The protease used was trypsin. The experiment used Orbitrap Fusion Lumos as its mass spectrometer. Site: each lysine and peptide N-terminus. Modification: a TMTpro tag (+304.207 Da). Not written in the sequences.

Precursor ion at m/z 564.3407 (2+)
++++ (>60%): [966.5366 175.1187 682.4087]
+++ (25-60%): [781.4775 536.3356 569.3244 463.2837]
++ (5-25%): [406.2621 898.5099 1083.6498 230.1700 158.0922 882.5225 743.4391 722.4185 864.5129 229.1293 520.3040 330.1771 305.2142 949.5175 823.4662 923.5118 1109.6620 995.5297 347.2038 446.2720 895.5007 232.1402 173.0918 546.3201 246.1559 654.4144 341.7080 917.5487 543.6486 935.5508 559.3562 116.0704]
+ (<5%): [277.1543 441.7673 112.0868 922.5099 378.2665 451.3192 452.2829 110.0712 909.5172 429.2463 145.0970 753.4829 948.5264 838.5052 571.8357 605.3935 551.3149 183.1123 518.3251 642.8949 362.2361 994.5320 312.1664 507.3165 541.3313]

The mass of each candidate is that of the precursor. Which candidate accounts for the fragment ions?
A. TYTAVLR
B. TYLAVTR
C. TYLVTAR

It is C, TYLVTAR. Series b and y, matched ions: 5 for A, 7 for B and 11 for C.

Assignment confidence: 0.99
Ions assigned:
- 112.0868: immonium R-NH3
- 145.0970: internal TA-CO
- 158.0922: y1-NH3
- 173.0918: internal TA
- 175.1187: y1
- 229.1293: y2-NH3
- 246.1559: y2
- 277.1543: internal YL
- 305.2142: cleaved tag
- 330.1771: y3-NH3
- 347.2038: y3
- 378.2665: a1
- 406.2621: b1
- 429.2463: y4-NH3
- 446.2720: y4
- 541.3313: a2
- 551.3149: b2-H2O
- 559.3562: y5
- 569.3244: b2
- 654.4144: a3
- 682.4087: b3
- 722.4185: y6
- 753.4829: a4
- 781.4775: b4
- 864.5129: b5-H2O
- 882.5225: b5
- 935.5508: b6-H2O